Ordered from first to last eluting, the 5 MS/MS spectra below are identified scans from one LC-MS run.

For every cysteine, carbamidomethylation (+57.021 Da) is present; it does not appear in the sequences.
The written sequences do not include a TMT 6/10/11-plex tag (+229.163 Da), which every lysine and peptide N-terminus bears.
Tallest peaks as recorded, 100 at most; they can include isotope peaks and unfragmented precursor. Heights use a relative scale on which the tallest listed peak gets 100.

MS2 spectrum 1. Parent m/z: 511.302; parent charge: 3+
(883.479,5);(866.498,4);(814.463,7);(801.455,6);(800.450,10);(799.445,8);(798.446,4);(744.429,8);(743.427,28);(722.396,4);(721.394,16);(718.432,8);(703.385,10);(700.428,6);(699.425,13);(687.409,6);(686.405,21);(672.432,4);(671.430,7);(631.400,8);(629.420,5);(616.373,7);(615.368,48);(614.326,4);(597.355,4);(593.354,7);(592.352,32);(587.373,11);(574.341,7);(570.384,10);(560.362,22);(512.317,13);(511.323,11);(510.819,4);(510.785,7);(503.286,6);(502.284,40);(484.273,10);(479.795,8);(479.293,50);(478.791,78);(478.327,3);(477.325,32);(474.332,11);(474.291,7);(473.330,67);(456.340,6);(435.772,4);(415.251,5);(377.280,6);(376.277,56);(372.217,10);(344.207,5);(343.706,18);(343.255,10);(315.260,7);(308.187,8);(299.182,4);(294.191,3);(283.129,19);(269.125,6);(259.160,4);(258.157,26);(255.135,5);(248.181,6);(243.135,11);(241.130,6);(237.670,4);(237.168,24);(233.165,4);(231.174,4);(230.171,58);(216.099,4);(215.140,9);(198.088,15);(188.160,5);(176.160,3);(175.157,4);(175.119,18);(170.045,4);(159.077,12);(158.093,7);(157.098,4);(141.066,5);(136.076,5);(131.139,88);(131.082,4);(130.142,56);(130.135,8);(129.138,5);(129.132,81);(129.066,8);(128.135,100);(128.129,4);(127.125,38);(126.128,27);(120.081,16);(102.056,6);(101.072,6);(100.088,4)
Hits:
1. GAGSIAGASASPK (confident)
Modified residues: only the fixed ones
Elemental formula: C60[13C]8H116N16[15N]2O21
Measured neutral mass: 1530.884 Da
Peak labels: 126.128 reporter | 127.125 reporter | 128.129 reporter | 128.135 reporter | 129.132 reporter | 129.138 reporter | 130.135 reporter | 130.142 reporter | 131.139 reporter | 198.088 internal AGS-H2O | 216.099 internal AGS | 230.171 cleaved tag | 231.174 cleaved tag iso1 | 237.168 y2²⁺ | 237.670 y2²⁺ iso1 | 376.277 y1 | 377.280 y1 iso1 | 415.251 b3 | 473.330 y2 | 474.291 a4 | 474.332 y2 iso1 | 484.273 b4-H2O | 502.284 b4 | 503.286 b4 iso1 | 560.362 y3 | 587.373 a5 | 597.355 b5-H2O | 615.368 b5 | 616.373 b5 iso1 | 631.400 y4 | 686.405 b6 | 687.409 b6 iso1 | 718.432 y5 | 743.427 b7 | 744.429 b7 iso1 | 814.463 b8 | 883.479 b9-H2O

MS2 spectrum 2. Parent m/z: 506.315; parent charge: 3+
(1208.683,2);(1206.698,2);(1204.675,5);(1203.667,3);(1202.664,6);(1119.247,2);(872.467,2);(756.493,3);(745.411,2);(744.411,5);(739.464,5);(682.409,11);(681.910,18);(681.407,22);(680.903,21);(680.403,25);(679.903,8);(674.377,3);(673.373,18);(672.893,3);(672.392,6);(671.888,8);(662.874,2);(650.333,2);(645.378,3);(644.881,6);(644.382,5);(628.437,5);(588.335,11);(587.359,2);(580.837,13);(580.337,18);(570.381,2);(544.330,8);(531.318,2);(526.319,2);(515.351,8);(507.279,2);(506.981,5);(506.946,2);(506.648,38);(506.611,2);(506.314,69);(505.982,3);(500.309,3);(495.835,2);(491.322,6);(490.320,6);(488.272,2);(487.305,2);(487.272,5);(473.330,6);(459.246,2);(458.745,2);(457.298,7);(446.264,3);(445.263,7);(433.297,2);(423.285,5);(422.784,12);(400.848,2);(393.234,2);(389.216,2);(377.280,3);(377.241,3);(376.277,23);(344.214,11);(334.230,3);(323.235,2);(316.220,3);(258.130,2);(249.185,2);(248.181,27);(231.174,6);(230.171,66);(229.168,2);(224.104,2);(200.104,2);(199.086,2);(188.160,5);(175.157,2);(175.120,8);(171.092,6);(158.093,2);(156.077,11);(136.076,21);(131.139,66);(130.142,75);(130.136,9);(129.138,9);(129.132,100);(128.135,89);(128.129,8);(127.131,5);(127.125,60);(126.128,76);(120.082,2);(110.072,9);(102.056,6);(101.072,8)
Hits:
1. NLSEAQLRK (confident)
Modified residues: only the fixed ones
Elemental formula: C60[13C]8H119N17[15N]2O19
Measured neutral mass: 1515.923 Da
Peak labels: 101.072 imm(Q) | 102.056 imm(E) | 126.128 reporter | 127.125 reporter | 127.131 reporter | 128.129 reporter | 128.135 reporter | 129.132 reporter | 129.138 reporter | 130.136 reporter | 130.142 reporter | 131.139 reporter | 230.171 cleaved tag | 231.174 cleaved tag iso1 | 316.220 a1 | 323.235 y3²⁺ | 344.214 b1 | 376.277 y1 | 377.280 y1 iso1 | 422.784 y5²⁺ | 423.285 y5²⁺ iso1 | 457.298 b2 | 487.305 y6²⁺ | 500.309 p-H2O³⁺ | 506.314 p³⁺ | 506.648 p³⁺ iso1 | 506.981 p³⁺ iso2 | 515.351 y2-NH3 | 526.319 b3-H2O | 544.330 b3 | 587.359 y8²⁺ | 628.437 y3-NH3 | 645.378 a4 | 673.373 b4 | 674.377 b4 iso1 | 744.411 b5 | 745.411 b5 iso1 | 756.493 y4-NH3 | 872.467 b6

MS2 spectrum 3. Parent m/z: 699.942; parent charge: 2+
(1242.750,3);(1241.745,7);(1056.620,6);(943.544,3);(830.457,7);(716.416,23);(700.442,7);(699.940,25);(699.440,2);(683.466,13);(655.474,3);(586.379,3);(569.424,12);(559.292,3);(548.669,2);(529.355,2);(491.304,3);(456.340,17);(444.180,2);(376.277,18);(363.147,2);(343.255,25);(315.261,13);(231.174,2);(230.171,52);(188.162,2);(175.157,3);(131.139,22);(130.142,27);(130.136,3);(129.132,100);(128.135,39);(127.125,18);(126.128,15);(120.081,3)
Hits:
1. ILLNPQDK (confident)
Modified residues: only the fixed ones
Elemental formula: C58[13C]8H113N13[15N]2O17
Measured neutral mass: 1397.869 Da
Peak labels: 126.128 reporter | 127.125 reporter | 128.135 reporter | 129.132 reporter | 130.136 reporter | 130.142 reporter | 131.139 reporter | 230.171 cleaved tag | 231.174 cleaved tag iso1 | 315.261 a1 | 343.255 b1 | 376.277 y1 | 456.340 b2 | 491.304 y2 | 569.424 b3 | 655.474 a4 | 683.466 b4 | 699.940 p²⁺ | 700.442 p²⁺ iso1 | 716.416 y4 | 830.457 y5 | 943.544 y6 | 1056.620 y7

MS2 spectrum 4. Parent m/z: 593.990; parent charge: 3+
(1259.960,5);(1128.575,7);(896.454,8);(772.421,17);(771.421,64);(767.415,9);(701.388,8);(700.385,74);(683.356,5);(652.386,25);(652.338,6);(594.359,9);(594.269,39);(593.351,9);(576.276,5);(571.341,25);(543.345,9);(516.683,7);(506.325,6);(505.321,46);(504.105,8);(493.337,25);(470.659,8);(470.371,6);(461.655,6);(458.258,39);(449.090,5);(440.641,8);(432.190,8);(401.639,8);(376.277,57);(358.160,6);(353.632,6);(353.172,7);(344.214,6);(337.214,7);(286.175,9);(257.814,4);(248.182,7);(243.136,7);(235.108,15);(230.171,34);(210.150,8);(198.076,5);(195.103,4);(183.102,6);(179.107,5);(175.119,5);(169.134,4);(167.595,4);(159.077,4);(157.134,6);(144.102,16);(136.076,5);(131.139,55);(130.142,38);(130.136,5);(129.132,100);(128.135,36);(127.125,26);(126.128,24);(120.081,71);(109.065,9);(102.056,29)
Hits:
1. NNLEALEDFEK (confident)
Modified residues: only the fixed ones
Elemental formula: C73[13C]8H128N16[15N]2O26
Measured neutral mass: 1778.948 Da
Peak labels: 102.056 imm(E) | 120.081 imm(F) | 126.128 reporter | 127.125 reporter | 128.135 reporter | 129.132 reporter | 130.136 reporter | 130.142 reporter | 131.139 reporter | 230.171 cleaved tag | 243.136 internal LE | 344.214 b1 | 358.160 internal LED | 376.277 y1 | 458.258 b2 | 505.321 y2 | 506.325 y2 iso1 | 543.345 a3 | 571.341 b3 | 652.386 y3 | 683.356 b4-NH3 | 700.385 b4 | 701.388 b4 iso1 | 767.415 y4 | 771.421 b5 | 772.421 b5 iso1 | 896.454 y5 | 1128.575 b8

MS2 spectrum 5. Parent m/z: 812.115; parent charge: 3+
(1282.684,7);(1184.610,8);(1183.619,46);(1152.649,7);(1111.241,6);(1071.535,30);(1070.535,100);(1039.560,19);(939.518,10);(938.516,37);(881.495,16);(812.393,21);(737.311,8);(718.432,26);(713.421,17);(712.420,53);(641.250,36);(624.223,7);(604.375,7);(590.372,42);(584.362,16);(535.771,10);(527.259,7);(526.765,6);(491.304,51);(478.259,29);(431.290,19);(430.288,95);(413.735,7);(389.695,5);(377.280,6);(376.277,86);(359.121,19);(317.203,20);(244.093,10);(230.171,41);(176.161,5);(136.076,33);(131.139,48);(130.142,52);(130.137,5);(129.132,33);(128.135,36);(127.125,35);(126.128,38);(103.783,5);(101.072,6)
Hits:
1. SLPGQNEDLVLTGYQVDK (confident)
Modified residues: only the fixed ones
Elemental formula: C102[13C]8H178N24[15N]2O35
Measured neutral mass: 2433.323 Da
Peak labels: 101.072 imm(Q) | 126.128 reporter | 127.125 reporter | 128.135 reporter | 129.132 reporter | 130.137 reporter | 130.142 reporter | 131.139 reporter | 136.076 imm(Y) | 230.171 cleaved tag | 244.093 internal NE | 317.203 b1 | 359.121 internal NED | 376.277 y1 | 377.280 y1 iso1 | 430.288 b2 | 431.290 b2 iso1 | 491.304 y2 | 584.362 b4 | 590.372 y3 | 641.250 internal PGQNED | 712.420 b5 | 713.421 b5 iso1 | 718.432 y4 | 881.495 y5 | 938.516 y6 | 939.518 y6 iso1 | 1039.560 y7 | 1070.535 b8 | 1071.535 b8 iso1 | 1152.649 y8 | 1183.619 b9 | 1282.684 b10

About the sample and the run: Proteolysis: trypsin. Instrument = Q Exactive HF.